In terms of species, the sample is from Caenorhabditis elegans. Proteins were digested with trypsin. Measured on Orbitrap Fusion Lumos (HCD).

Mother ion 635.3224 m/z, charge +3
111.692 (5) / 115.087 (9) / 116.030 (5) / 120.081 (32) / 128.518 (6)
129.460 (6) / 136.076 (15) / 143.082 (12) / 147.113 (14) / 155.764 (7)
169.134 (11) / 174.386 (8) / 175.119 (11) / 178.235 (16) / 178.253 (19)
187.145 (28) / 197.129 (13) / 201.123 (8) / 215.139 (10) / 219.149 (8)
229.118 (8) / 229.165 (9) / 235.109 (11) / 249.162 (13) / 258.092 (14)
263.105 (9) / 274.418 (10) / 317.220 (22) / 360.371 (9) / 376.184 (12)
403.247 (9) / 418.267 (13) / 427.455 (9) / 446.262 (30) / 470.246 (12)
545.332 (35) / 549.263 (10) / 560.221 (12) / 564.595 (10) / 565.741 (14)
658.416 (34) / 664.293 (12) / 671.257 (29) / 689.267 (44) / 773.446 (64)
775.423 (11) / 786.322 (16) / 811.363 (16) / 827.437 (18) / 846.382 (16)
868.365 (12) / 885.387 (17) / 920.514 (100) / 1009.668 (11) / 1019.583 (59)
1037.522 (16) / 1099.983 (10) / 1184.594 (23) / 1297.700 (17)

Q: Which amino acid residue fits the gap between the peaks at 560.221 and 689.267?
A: The spacing comes out at 129.046. That corresponds to glutamate (E), residue mass 129.043.

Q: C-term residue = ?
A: Lysine, K.

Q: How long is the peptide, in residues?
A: Peptide length = 17 residues.

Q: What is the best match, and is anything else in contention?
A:
- TLDDDEPVVFDIVEGLK (confidence 99%)

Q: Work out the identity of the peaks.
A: 147.113 y1 | 317.220 y3 | 446.262 y4 | 545.332 y5 | 658.416 y6 | 773.446 y7 | 920.514 y8 | 1019.583 y9 | 215.139 b2 | 560.221 b5 | 689.267 b6 | 786.322 b7 | 885.387 b8 | 197.129 b2-H2O | 671.257 b6-H2O | 187.145 a2 | 201.123 LD-CO internal | 229.118 LD internal | 235.109 FD-CO internal | 263.105 FD internal | 120.081 imm(F)

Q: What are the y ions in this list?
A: y1, y3, y4, y5, y6, y7, y8 and y9.

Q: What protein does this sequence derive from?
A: CSD domain-containing protein (cey-4, G5EDV3), residues 136 to 152.

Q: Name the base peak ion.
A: You are looking at y8 at m/z 920.514, which corresponds to the last 8 residues (FDIVEGLK), charge 1+.